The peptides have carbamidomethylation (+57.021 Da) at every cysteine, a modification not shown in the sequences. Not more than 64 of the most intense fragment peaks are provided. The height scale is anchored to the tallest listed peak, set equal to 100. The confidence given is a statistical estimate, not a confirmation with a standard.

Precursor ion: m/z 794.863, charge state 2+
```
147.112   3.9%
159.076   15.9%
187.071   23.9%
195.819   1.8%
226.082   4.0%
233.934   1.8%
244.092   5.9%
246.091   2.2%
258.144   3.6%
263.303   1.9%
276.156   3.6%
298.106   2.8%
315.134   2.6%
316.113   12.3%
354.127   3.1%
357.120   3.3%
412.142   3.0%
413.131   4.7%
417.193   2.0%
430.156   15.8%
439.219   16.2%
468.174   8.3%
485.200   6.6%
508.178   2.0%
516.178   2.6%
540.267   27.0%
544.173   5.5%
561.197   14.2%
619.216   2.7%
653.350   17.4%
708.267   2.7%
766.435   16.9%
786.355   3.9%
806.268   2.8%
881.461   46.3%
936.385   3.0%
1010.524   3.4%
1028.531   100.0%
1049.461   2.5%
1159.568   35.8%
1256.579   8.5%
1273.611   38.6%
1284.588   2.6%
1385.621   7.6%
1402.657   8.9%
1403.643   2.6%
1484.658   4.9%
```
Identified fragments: 147.11 = y1 | 276.16 = y2 | 439.22 = y3 | 540.27 = y4 | 653.35 = y5 | 766.44 = y6 | 881.46 = y7 | 1028.53 = y8 | 1159.57 = y9 | 1273.61 = y10 | 1402.66 = y11 | 187.07 = b2 | 316.11 = b3 | 430.16 = b4 | 561.20 = b5 | 708.27 = b6 | 936.39 = b8 | 1049.46 = b9 | 258.14 = y2-H2O | 1010.52 = y8-H2O | 1256.58 = y10-NH3 | 1385.62 = y11-NH3 | 298.11 = b3-H2O | 412.14 = b4-H2O | 413.13 = b4-NH3 | 544.17 = b5-NH3 | 806.27 = b7-NH3 | 159.08 = a2 | 786.36 = p-NH3 2+ | 226.08 = internal EN-H2O | 244.09 = internal EN | 246.09 = internal NM
Peptide matches:
* DAENMFDLLTYEK, near certain
PTMs: none
Intensity explained: 90%
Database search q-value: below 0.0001
Protein's organism: Ferrimicrobium acidiphilum
Observed mass: 1587.711 Da
Residues the ladder does not order: D1-A2

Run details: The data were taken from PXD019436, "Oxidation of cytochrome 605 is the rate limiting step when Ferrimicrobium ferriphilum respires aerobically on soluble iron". Sample: Ferrimicrobium acidiphilum DSM 19497. The sample: strain: DSM 19497; material: cells. The sample was digested using trypsin. Fragmentation by HCD; spectra measured on Orbitrap Fusion.